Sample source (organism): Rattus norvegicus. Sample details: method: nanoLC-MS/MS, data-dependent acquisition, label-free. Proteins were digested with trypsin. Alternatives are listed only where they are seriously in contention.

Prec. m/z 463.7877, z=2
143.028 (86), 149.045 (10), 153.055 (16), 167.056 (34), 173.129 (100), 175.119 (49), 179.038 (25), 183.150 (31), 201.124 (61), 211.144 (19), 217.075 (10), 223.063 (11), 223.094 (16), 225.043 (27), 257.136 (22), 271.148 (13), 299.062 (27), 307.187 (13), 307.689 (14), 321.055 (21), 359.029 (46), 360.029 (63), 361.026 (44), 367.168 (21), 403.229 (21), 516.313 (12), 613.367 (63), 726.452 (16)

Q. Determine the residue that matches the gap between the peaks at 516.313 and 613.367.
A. The spacing comes out at 97.054. That corresponds to proline (P), residue mass 97.053.

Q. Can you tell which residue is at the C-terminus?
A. R, arginine.

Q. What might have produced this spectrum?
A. SLLPILDR, 99%

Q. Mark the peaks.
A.
y1: 175.119
y3: 403.229
y4: 516.313
y5: 613.367
y5++: 307.187
y6: 726.452
b2: 201.124
a2: 173.129

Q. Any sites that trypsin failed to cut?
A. No site was missed.

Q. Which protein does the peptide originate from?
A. Alpha-2-macroglobulin-like 1 (A2ml1, D3ZS19), residues 1160 to 1167 (shared; other genes: 1).

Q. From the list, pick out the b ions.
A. b2.